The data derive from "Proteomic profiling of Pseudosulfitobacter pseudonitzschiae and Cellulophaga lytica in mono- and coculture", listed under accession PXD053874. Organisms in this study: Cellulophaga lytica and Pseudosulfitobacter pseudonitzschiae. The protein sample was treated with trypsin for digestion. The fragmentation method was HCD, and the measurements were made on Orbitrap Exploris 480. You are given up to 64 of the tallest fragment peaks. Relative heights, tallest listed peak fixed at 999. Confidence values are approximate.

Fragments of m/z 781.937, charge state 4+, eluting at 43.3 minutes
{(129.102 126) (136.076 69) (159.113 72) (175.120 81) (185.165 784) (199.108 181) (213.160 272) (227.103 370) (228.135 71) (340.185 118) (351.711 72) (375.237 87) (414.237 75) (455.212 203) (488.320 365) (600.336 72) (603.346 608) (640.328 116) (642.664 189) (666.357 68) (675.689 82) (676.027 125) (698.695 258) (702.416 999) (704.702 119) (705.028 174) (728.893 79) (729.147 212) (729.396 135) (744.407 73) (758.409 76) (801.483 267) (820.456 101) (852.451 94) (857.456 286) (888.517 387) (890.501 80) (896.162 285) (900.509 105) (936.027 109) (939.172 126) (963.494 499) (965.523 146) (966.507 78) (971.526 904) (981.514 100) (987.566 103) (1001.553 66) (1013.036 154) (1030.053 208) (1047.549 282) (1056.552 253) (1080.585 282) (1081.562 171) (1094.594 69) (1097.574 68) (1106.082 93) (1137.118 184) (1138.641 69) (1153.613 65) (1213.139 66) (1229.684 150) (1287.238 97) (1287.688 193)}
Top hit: VIPELN(deam)GKLTGMAFRVPTPDVSVVDLTVR 0.75; or VIPELNGKLTGMAFRVPTPDVSVVDLTVR with an M+1 precursor 0.15
The 1 Da shift has two readings: isotope or deamidation.
Protein's organism: Cellulophaga lytica
Measured neutral mass: 3123.719 Da
Peaks accounted for under the best match:
mz,ion
175.12,y(1)
375.24,y(3)
488.32,y(4)
603.35,y(5)
702.42,y(6)
351.71,y(6)++
801.48,y(7)
888.52,y(8)
600.34,y(11)++
900.51,y(16)++
936.03,y(17)++
1001.55,y(18)++
1030.05,y(19)++
1080.59,y(20)++
1137.12,y(21)++
758.41,y(21)+++
1229.68,y(23)++
896.16,y(25)+++
939.17,y(26)+++
971.53,y(27)+++
728.89,y(27)++++
213.16,b(2)
1153.61,b(22)-H2O++
185.17,a(2)
199.11,int(PT)
227.10,int(PE)
340.19,int(IPE)
414.24,int(LN(deam)GK)
455.21,int(PELN(deam))
640.33,int(PELN(deam)GK)
729.15,y(27)++++ M+1
729.40,y(27)++++ M+2